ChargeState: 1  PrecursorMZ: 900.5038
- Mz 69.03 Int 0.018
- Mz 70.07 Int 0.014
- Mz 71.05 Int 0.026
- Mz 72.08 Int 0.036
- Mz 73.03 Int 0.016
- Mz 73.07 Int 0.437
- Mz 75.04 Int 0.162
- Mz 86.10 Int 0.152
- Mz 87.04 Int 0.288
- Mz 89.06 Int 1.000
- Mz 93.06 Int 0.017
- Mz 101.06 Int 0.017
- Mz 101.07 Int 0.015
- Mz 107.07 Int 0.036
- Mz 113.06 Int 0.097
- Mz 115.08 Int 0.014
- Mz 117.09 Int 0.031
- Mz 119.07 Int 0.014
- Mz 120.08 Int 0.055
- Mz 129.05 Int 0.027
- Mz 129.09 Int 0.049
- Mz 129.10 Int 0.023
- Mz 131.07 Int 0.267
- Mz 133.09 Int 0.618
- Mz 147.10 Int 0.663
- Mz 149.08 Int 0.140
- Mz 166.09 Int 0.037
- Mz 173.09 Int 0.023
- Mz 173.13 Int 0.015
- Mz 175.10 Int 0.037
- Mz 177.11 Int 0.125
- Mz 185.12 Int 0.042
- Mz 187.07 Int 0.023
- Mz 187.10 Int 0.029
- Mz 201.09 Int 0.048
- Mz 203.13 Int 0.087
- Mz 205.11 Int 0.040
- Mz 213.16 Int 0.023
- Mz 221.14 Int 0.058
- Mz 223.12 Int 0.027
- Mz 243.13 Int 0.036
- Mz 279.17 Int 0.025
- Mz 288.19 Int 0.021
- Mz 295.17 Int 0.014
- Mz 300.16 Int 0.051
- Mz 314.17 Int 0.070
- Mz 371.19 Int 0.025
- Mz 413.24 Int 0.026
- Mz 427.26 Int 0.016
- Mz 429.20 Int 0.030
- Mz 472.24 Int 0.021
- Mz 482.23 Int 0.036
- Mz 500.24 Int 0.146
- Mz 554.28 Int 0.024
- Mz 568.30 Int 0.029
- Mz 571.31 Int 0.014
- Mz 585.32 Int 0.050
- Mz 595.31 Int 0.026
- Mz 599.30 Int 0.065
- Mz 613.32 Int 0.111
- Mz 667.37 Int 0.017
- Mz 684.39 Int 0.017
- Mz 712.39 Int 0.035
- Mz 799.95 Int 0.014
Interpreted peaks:
m/z 72.08: V immonium
m/z 86.10: L/I immonium
m/z 187.07: b2
m/z 288.19: y3
m/z 300.16: b3
m/z 429.20: b4
m/z 472.24: a5
m/z 482.23: b5-18
m/z 500.24: b5
m/z 585.32: a6
m/z 595.31: b6-18
m/z 613.32: b6
m/z 684.39: a7
m/z 712.39: b7
Assignment: GELEAIVGL
Probability: 0.75
Next best: VDVGELVGL (0.10)
More than one peptide fits the precursor and some of the fragments.
Precursor neutral mass: 899.497 Da

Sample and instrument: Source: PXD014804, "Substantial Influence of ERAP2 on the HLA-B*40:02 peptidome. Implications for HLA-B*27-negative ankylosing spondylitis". The sample originates from Homo sapiens. Sample conditions: strain: HMy2.C1R transfected with HLA-B*40:02; material: B lymphoblastoid cells; extract: HLA class I-bound peptides (W6/32 immunoaffinity, acid elution). No protease step here; the peptides were measured undigested. Instrument: Q Exactive (fragmentation by HCD).